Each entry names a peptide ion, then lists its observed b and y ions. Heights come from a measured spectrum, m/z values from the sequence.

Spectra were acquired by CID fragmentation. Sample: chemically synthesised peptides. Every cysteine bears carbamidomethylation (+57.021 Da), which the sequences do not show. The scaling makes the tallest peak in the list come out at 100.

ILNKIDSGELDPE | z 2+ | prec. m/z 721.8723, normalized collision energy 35
245.113	39	y2
360.140	11	y3
469.313	3	b4
473.224	2	y4
582.397	7	b5
599.819	3	b11 2+
602.267	2	y5
608.788	1	y11 2+
648.346	2	b12 2+
659.288	4	y6
665.330	2	y12 2+
697.424	11	b6
746.320	6	y7
784.456	6	b7
841.478	3	b8
861.347	6	y8
970.520	11	b9
974.431	5	y9
1083.604	20	b10
1102.526	2	y10
1198.631	100	b11
1216.569	6	y11

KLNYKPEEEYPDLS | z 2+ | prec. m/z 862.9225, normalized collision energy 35
356.229	4	b3
431.214	30	y4
501.766	3	b8 2+
519.293	9	b4
594.277	12	y5
647.388	43	b5
696.346	5	b11 2+
723.320	1	y6
744.440	4	b6
753.859	53	b12 2+
810.401	100	b13 2+
873.483	5	b7
1002.525	8	b8
1078.458	31	y9
1131.568	21	b9
1206.552	7	y10
1294.631	87	b10
1369.616	3	y11
1483.659	6	y12
1506.711	1	b12
1596.743	3	y13

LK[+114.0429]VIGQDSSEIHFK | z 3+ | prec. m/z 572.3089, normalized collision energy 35
178.618	3	b2 2+
216.124	2	y3 2+
228.152	2	b3 2+
272.666	3	y4 2+
284.694	3	b4 2+
294.181	25	y2
313.205	4	b5 2+
337.187	2	y5 2+
356.229	24	b2
377.235	4	b6 2+
380.703	10	y6 2+
424.219	39	y7 2+
431.240	22	y3
434.748	13	b7 2+
455.298	38	b3
478.264	14	b8 2+
481.733	17	y8 2+
544.324	57	y4
545.762	15	y9 2+
586.301	6	b10 2+
625.403	16	b5
630.815	38	y11 2+
642.843	21	b11 2+
673.367	23	y5
680.349	100	y12 2+
711.373	58	b12 2+
753.462	18	b6
760.399	43	y6
784.907	14	b13 2+
801.418	22	y13 2+
847.431	23	y7
868.489	23	b7
955.521	5	b8
962.458	17	y8
1147.538	8	y10
1171.595	3	b10

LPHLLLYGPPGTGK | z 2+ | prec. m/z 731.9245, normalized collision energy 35
348.203	2	b3
459.256	1	y5
461.287	4	b4
556.309	16	y6
574.371	6	b5
613.330	18	y7
626.856	100	y12 2+
675.382	7	y13 2+
687.455	11	b6
776.394	16	y8
850.519	13	b7
889.478	15	y9
907.540	14	b8
1002.562	19	y10
1004.593	2	b9
1115.646	5	y11
1252.705	2	y12
1259.715	2	b12

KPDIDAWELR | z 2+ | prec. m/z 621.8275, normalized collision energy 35
175.119	1	y1
226.155	24	b2
288.203	68	y2
341.182	13	b3
395.198	1	y6 2+
417.246	12	y3
451.740	1	y7 2+
454.266	10	b4
478.230	1	b8 2+
509.254	3	y8 2+
534.772	2	b9 2+
557.780	83	y9 2+
569.293	31	b5
603.325	37	y4
640.330	5	b6
674.362	64	y5
789.389	52	y6
826.409	6	b7
902.473	57	y7
955.452	72	b8
1017.500	83	y8
1068.536	9	b9
1114.553	100	y9

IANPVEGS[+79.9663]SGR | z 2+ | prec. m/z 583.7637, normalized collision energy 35
175.119	3	y1
185.128	12	b2
232.140	5	y2
272.100	4	y5 2+
299.171	38	b3
386.155	5	y7 2+
396.224	3	b4
434.682	24	y8 2+
486.171	6	y4
491.703	91	y9 2+
495.293	13	b5
527.222	16	y10 2+
543.192	34	y5
624.335	17	b6
672.235	13	y6
681.357	3	b7
771.303	8	y7
868.356	100	y8
935.387	2	b9
982.399	19	y9
992.408	2	b10
1053.436	4	y10

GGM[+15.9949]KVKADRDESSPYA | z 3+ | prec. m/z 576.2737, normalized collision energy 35
253.118	3	y2
262.086	1	b3
350.171	12	y3
437.203	1	y4
480.258	9	b9 2+
489.249	3	b5
537.772	98	b10 2+
602.293	4	b11 2+
645.809	4	b12 2+
689.325	42	b13 2+
733.368	1	y13 2+
737.851	14	b14 2+
806.885	1	y14 2+
819.383	100	b15 2+

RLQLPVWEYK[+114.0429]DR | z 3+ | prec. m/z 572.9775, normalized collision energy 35
175.119	4	y1
199.629	3	b3 2+
270.192	2	b2
290.146	12	y2
304.698	15	b5 2+
348.177	16	y4 2+
354.232	4	b6 2+
398.251	8	b3
412.698	4	y5 2+
447.271	15	b7 2+
505.738	51	y6 2+
511.335	69	b4
532.284	33	y3
555.272	17	y7 2+
593.324	8	b9 2+
603.799	8	y8 2+
608.388	1	b5
660.341	4	y9 2+
695.347	70	y4
707.456	100	b6
714.393	8	b10 2+
724.370	3	y10 2+
771.907	6	b11 2+
780.912	1	y11 2+
824.390	33	y5
893.536	17	b7
1010.469	17	y6
1022.578	13	b8
1109.537	1	y7
1185.641	1	b9

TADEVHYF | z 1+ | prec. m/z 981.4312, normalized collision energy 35
329.150	2	y2
466.208	25	y3
516.230	3	b5
565.277	5	y4
653.289	43	b6
694.320	6	y5
809.346	5	y6
816.352	100	b7